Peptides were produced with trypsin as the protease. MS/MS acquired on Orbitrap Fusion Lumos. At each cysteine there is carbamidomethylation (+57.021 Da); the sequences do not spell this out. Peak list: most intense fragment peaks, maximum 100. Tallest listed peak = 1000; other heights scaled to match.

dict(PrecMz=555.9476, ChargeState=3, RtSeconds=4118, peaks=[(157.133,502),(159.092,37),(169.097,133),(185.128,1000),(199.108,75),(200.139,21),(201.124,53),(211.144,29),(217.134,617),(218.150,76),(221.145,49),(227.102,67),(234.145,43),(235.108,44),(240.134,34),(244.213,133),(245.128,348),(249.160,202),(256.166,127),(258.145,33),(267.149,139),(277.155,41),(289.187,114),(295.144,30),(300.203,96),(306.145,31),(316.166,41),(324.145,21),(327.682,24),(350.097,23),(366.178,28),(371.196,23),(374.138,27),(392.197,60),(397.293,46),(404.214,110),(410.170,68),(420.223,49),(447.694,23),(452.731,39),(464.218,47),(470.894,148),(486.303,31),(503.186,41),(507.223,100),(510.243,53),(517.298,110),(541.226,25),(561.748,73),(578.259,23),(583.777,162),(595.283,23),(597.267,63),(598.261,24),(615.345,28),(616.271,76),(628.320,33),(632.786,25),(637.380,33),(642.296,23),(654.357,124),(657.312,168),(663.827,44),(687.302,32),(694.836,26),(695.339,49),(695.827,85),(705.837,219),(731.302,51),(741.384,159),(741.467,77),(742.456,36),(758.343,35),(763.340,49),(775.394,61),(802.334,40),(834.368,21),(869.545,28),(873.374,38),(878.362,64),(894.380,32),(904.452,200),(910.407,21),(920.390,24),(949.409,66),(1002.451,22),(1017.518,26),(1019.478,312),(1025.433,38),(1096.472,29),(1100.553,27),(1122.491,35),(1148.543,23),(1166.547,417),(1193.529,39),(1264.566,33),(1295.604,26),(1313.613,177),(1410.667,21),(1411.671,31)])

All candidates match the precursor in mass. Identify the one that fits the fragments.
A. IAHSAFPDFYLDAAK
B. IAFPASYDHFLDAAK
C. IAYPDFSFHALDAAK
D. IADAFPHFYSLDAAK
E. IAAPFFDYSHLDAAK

Option E. Ion matches (b and y): 5 for A, 8 for B, 5 for C, 6 for D and 20 for E.

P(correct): 99%
What each peak is:
- y2, 218.150
- y3, 289.187
- y4, 404.214
- y5, 517.298
- y6, 654.357
- y6^2, 327.682
- y7, 741.384
- y7^2, 371.196
- y8, 904.452
- y8^2, 452.731
- y9, 1019.478
- y9^2, 510.243
- y10, 1166.547
- y10^2, 583.777
- y11, 1313.613
- y11^2, 657.312
- y12, 1410.667
- y12^2, 705.837
- y12^3, 470.894
- b2, 185.128
- b3, 256.166
- y2-H2O, 200.139
- y2-NH3, 201.124
- y9-NH3, 1002.451
- y10-H2O, 1148.543
- y11-H2O, 1295.604
- a2, 157.133
- internal-AP, 169.097
- internal-PF-CO, 217.134
- internal-AAP, 240.134
- internal-PF, 245.128
- internal-FF-CO, 267.149
- internal-FF, 295.144
- internal-APF, 316.166
- internal-HLD, 366.178
- internal-PFF, 392.197
- internal-FFD, 410.170
- internal-DYSH, 503.186
- internal-PFFD, 507.223
- y12 isotope, 1411.671